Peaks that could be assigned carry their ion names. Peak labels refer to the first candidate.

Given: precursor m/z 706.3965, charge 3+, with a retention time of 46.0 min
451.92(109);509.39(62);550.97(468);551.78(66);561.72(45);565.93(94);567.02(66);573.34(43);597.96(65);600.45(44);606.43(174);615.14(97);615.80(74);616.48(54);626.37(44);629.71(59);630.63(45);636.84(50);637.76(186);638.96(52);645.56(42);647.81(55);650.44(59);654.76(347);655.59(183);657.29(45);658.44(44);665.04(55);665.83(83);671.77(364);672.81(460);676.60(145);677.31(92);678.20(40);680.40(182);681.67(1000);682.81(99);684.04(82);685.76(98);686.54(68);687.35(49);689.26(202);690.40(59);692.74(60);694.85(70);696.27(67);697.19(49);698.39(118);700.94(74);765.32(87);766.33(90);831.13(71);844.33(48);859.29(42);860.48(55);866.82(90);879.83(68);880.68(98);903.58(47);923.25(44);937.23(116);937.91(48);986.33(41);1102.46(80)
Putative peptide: none found
Neutral mass: 2116.168 Da

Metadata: Recorded for this sample: material: liver. Protease used: trypsin. The peptide ions were fragmented by CID. Fragment tolerance: 0.5 m/z.